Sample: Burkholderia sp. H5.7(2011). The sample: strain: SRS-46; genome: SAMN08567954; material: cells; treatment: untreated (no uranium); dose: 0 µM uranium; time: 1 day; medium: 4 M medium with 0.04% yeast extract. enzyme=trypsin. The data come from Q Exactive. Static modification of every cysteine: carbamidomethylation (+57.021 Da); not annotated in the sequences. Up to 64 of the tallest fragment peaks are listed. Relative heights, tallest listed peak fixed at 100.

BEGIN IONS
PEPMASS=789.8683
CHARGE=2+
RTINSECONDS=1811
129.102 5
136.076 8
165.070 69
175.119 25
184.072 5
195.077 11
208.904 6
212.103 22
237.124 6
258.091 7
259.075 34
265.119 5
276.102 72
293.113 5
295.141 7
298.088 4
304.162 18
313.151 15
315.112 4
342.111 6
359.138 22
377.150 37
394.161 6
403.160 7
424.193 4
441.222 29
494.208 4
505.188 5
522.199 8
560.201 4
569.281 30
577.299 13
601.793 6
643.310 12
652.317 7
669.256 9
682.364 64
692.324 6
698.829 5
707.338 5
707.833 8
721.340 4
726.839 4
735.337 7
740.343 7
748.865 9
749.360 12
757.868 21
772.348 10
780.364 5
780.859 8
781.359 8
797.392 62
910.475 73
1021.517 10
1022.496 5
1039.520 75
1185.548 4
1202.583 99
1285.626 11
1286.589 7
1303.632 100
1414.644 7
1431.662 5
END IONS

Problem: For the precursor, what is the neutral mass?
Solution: 1577.722 Da, from (m/z − 1.00728) × 2.

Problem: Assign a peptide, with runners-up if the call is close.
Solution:
#1 M[Oxidation]QTYELDLQHER | 0.99

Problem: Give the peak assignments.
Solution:
ion	m/z
y1	175.119
y2	304.162
y3	441.222
y4	569.281
y5	682.364
y6	797.392
y7	910.475
y8	1039.520
y9	1202.583
y9 2+	601.793
y10	1303.632
y10 2+	652.317
b2	276.102
b3	377.150
b5	669.256
y3-NH3	424.193
y6-NH3	780.364
y8-H2O	1021.517
y8-NH3	1022.496
y9-NH3	1185.548
y10-H2O	1285.626
y10-H2O 2+	643.310
y11-H2O 2+	707.338
y11-NH3 2+	707.833
b2-CH4SO	212.103
b2-H2O	258.091
b2-NH3	259.075
b3-CH4SO	313.151
b3-H2O	359.138
b4-H2O	522.199
precursor-CH4SO 2+	757.868
precursor-H2O 2+	780.859
precursor-NH3 2+	781.359
internal-TY-CO	237.124
internal-TY	265.119
internal-YE	293.113
internal-TYE	394.161
immonium Y	136.076

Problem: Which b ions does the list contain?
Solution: b2, b3 and b5.